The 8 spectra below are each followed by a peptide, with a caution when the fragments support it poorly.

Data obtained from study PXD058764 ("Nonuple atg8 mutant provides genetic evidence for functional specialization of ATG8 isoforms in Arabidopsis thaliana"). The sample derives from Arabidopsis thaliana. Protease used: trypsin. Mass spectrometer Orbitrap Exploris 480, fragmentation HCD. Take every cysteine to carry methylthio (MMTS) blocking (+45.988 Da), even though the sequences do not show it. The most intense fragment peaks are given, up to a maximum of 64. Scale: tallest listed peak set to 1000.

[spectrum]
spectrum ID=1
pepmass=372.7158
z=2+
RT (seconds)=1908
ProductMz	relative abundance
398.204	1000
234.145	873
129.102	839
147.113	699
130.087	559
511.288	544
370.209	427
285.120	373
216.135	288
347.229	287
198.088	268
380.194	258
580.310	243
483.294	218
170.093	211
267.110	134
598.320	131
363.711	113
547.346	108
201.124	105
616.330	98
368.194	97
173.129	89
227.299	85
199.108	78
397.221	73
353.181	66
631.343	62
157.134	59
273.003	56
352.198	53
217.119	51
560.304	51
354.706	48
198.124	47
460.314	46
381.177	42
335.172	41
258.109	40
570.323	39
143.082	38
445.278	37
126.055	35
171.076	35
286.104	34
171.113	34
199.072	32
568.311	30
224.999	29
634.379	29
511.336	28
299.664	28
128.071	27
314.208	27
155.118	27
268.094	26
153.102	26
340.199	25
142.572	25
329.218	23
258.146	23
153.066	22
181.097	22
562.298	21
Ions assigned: b4 398.204, y2 234.145, y1-H2O 129.102, y1 147.113, y1-NH3 130.087, b5 511.288, a4 370.209, b3 285.120, y2-H2O 216.135, y3 347.229, b2 198.088, b4-H2O 380.194, b6-H2O 580.310, a5 483.294, a2 170.093, b3-H2O 267.110, b6 598.320, parent-H2O++ 363.711, y5 547.346, internal-SL 201.124, internal-SL-CO 173.129, y2-NH3 217.119, y4 460.314, b4-NH3 381.177, a6 570.323, internal-SLL 314.208, b3-NH3 268.094, y3-H2O 329.218, internal-GSL 258.146
Top hit: [Delta:H(2)C(2)]-NGSLLSK (prob. 45%); else [Delta:H(2)C(2)]-NGSLISK (prob. 45%)
Leucine and isoleucine cannot be told apart here.
Neutral mass: 743.417 Da

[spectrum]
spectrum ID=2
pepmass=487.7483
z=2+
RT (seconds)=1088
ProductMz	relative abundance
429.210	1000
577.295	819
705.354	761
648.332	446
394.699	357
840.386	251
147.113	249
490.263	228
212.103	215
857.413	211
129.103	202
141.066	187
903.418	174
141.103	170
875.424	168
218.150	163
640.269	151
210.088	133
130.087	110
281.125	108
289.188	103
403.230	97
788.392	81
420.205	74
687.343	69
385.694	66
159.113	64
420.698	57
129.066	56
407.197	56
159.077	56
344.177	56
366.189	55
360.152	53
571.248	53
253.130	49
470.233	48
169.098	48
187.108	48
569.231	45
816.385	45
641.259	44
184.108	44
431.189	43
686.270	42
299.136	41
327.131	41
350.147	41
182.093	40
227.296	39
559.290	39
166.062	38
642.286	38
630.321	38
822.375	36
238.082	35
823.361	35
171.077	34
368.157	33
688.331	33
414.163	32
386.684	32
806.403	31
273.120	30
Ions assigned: y10-H2O++ 429.210, y6 577.295, y8 705.354, y7 648.332, y9++ 394.699, y1 147.113, y5 490.263, internal-T[Dehydrated]GA 212.103, y10-H2O 857.413, y1-H2O 129.103, internal-T[Dehydrated]G 141.066, y10 875.424, y2 218.150, y1-NH3 130.087, y3 289.188, y4 403.230, y9 788.392, y8-H2O 687.343, y9-H2O++ 385.694, a2 159.113, internal-GA 129.066, internal-AS 159.077, y8-H2O++ 344.177, internal-ASSN 360.152, b2-H2O 169.098, b2 187.108, internal-ST[Dehydrated]GA 299.136, y6-H2O 559.290, y7-H2O 630.321, internal-ST[Dehydrated] 171.077, y8-NH3 688.331, internal-SNA 273.120
Top hit: VST[Dehydrated]GASSNAAK (prob. 80%); else VS[Dehydrated]TGASSNAAK (prob. 5%)
The fragments leave the site open.
Neutral mass: 973.482 Da

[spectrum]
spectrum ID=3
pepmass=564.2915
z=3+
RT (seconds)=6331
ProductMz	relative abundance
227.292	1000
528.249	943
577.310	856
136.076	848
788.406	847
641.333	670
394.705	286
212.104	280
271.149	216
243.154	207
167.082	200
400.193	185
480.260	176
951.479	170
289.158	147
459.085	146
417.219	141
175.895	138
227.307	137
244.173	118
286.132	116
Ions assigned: b4 528.249, y5 577.310, imm Y 136.076, y7 788.406, b5 641.333, y7++ 394.705, internal-PN 212.104, b2 271.149, a2 243.154, b3 400.193, y4 480.260, y8 951.479, y5++ 289.158
Top hit: [Delta:H(2)C(2)]-LMEQLVYPNPAAYR (prob. 90%)
Calculated monoisotopic mass: 1689.8549 Da
Bonds covered: 8 of 13
Neutral mass: 1689.853 Da
Order taken from the database: L1-M2, P8-N9, A11-R14

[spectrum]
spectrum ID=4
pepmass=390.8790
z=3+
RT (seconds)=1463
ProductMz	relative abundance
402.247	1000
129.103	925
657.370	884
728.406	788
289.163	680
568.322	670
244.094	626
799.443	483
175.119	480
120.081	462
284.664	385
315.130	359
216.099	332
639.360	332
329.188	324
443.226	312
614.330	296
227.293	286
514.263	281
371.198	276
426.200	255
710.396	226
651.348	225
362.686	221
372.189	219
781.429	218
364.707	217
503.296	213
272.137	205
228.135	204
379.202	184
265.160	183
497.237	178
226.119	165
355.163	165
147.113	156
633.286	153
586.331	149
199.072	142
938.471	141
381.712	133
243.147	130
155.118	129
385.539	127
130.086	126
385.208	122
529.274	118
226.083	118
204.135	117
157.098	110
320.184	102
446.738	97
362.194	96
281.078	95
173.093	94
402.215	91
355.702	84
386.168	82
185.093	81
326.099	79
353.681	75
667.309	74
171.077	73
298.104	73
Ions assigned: y3 402.247, y6 657.370, y7 728.406, y2 289.163, y5-H2O 568.322, internal-NE 244.094, y8 799.443, y1 175.119, y5-H2O++ 284.664, internal-NEA 315.130, internal-NE-CO 216.099, y6-H2O 639.360, y6++ 329.188, b4 443.226, b5 514.263, b4-NH3 426.200, y7-H2O 710.396, b3 372.189, y8-H2O 781.429, y7++ 364.707, y4 503.296, y2-NH3 272.137, internal-LN 228.135, b5-NH3 497.237, b2-NH3 226.119, b3-NH3 355.163, y5 586.331, b2 243.147, parent-NH3+++ M+1 385.539, parent-NH3+++ 385.208, internal-NE-H2O 226.083, internal-T[Dehydrated]T-CO 157.098, y6-H2O++ 320.184, y7-H2O++ 355.702, internal-NEAA 386.168, internal-T[Dehydrated]T 185.093
Top hit: KNEAAAT[Dehydrated]TLNR (prob. 85%)
Calculated monoisotopic mass: 1169.6153 Da
Bonds covered: 9 of 10
Neutral mass: 1169.615 Da
Order taken from the database: K1-N2

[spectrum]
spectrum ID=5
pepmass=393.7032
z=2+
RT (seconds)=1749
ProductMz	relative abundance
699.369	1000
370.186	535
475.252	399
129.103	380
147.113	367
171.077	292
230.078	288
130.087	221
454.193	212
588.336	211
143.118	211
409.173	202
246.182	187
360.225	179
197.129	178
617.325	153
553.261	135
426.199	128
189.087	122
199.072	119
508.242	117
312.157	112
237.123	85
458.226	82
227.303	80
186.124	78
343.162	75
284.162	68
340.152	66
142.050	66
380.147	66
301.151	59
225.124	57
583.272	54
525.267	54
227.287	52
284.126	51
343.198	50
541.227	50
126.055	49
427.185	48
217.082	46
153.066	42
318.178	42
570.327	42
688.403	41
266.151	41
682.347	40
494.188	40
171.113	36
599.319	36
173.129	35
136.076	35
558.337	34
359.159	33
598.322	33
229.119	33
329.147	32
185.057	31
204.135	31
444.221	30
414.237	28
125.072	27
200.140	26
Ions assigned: y6 699.369, y4 475.252, y1-H2O 129.103, y1 147.113, a2 171.077, internal-DN 230.078, y1-NH3 130.087, internal-E[Dehydrated]IDN 454.193, y5 588.336, b4-H2O 409.173, y2 246.182, y3 360.225, internal-E[Dehydrated]I-CO 197.129, b2 199.072, b3 312.157, y4-NH3 458.226, internal-IDN 343.162, a3 284.162, internal-E[Dehydrated]ID 340.152, internal-E[Dehydrated]I 225.124, y3-NH3 343.198, b5 541.227, b4 427.185, y5-H2O 570.327, y6-NH3 682.347, internal-ID 229.119, internal-DNV 329.147
Top hit: SE[Dehydrated]IDNVK (prob. 55%); else S[Dehydrated]EIDNVK (prob. 35%)
The fragments leave the site open.
Neutral mass: 785.392 Da

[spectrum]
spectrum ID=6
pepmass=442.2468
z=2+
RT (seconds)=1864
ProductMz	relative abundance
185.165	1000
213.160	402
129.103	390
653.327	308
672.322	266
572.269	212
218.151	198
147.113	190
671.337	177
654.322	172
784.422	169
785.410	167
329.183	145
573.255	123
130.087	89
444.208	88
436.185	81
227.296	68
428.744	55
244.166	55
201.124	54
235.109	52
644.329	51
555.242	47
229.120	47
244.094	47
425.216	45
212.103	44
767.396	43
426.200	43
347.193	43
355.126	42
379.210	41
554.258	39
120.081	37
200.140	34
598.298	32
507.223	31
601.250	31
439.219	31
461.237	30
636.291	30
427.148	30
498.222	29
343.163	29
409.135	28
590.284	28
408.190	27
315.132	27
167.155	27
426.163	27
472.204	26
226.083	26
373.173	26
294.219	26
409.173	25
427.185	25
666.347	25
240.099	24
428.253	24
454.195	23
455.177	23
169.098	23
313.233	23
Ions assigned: a2 185.165, b2 213.160, y1-H2O 129.103, y6-H2O 653.327, y5 572.269, y2 218.151, y1 147.113, y6 671.337, y7 784.422, y3-H2O 329.183, y1-NH3 130.087, y4-NH3 444.208, y2-NH3 201.124, y5-NH3 555.242, internal-NE 244.094, y7-NH3 767.396, y3 347.193, internal-E[Dehydrated]NE 355.126, y5-H2O 554.258, y2-H2O 200.140, y4 461.237, internal-NEA 315.132, internal-E[Dehydrated]NEA 426.163, internal-E[Dehydrated]N 226.083, b3-H2O 294.219, b6 666.347, internal-VE[Dehydrated]NE 454.195
Top hit: VLVE[Dehydrated]NEAK (prob. 85%)
Calculated monoisotopic mass: 882.4811 Da
Bonds covered: 7 of 7
Neutral mass: 882.479 Da
Order taken from the database: none

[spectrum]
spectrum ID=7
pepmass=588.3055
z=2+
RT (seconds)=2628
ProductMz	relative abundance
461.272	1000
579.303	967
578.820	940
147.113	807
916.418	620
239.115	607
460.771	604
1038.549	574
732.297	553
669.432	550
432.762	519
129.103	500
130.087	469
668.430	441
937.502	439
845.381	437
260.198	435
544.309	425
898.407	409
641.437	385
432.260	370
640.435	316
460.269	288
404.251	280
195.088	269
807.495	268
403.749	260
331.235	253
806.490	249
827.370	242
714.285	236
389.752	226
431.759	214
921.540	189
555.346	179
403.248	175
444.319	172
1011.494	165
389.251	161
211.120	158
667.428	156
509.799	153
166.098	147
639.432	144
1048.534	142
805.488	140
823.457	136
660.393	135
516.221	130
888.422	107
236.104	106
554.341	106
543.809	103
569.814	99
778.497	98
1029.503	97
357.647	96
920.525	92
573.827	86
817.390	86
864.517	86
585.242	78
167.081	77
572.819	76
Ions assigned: parent-H2O++ 579.303, y1 147.113, b8 916.418, b2 239.115, y9 1038.549, b6 732.297, y1-H2O 129.103, y1-NH3 130.087, y8 937.502, b7 845.381, y2 260.198, b8-H2O 898.407, y3 331.235, b7-H2O 827.370, b6-H2O 714.285, y5-H2O 555.346, y4 444.319, b9-H2O 1011.494, a2 211.120, y7 823.457, y6 660.393, b4 516.221, a8 888.422, b9 1029.503, b6-H2O++ 357.647, a7 817.390, b5-H2O 585.242
Top hit: HTNYSELALK (prob. 99%)
Calculated monoisotopic mass: 1174.5982 Da
Bonds covered: 8 of 9
Neutral mass: 1174.596 Da
Peptide ends: one end was not made by the enzyme
Order taken from the database: S5-E6

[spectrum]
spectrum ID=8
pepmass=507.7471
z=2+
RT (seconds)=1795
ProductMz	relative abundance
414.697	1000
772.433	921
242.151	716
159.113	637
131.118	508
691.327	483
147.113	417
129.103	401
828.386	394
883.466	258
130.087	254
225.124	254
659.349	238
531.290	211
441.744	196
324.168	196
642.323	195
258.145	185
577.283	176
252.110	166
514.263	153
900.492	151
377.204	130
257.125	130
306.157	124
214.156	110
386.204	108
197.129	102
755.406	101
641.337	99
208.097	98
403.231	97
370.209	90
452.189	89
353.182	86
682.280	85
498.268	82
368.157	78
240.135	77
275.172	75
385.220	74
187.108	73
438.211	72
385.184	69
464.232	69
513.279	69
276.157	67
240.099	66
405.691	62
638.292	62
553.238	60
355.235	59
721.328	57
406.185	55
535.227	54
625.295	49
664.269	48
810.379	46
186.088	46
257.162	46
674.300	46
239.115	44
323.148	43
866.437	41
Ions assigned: y7++ 414.697, a2 159.113, y6 691.327, y1 147.113, y1-H2O 129.103, y7 828.386, y1-NH3 130.087, b3 324.168, y2-H2O 258.145, y5 577.283, internal-HN 252.110, y3 377.204, b3-H2O 306.157, internal-HNAE 452.189, b2 187.108, b4 438.211, y8++ 464.232, y2 276.157, y7-H2O++ 405.691, b6 638.292, b7-H2O 721.328, y7-NH3++ 406.185, y7-H2O 810.379, internal-NA 186.088, y6-NH3 674.300, internal-HNA 323.148
Top hit: SVHNAETEK (prob. 99%)
Calculated monoisotopic mass: 1013.4778 Da
Bonds covered: 7 of 8
Neutral mass: 1013.480 Da
Peptide ends: one end was not made by the enzyme
Order taken from the database: A5-E6